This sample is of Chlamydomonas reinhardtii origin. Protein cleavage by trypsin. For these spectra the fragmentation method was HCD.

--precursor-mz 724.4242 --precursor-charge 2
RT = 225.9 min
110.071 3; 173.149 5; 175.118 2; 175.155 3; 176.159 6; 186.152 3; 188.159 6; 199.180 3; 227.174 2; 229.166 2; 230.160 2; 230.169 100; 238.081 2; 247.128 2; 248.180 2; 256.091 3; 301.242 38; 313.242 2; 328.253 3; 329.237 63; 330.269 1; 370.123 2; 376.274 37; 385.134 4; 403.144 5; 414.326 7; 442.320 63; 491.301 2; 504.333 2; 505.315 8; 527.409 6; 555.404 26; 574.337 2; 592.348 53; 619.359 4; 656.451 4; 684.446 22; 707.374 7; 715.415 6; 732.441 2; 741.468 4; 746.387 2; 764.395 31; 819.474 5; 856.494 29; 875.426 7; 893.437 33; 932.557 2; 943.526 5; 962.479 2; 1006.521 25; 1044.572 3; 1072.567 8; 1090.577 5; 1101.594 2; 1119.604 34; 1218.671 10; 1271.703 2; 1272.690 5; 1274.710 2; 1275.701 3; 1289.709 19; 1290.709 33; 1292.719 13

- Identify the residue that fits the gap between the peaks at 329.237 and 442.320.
  Measured gap 113.083 versus residue mass 113.084: a match to leucine or isoleucine (L/I).

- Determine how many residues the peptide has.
  It contains 9 residues.

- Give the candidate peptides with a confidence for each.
  - (tmt)-VLIEGDSEK(tmt) [0.99]

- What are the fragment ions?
  376.274	y1
505.315	y2
592.348	y3
707.374	y4
764.395	y5
893.437	y6
1006.521	y7
1119.604	y8
329.237	b1
442.320	b2
555.404	b3
684.446	b4
741.468	b5
856.494	b6
943.526	b7
1072.567	b8
574.337	y3-H2O
746.387	y5-H2O
875.426	y6-H2O
1101.594	y8-H2O
301.242	a1
414.326	a2
527.409	a3
656.451	a4
1044.572	a8
715.415	precursor-H2O²⁺
199.180	internal-LI-CO
227.174	internal-LI
230.169	whole tag

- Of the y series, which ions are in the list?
  y1, y2, y3, y4, y5, y6, y7 and y8.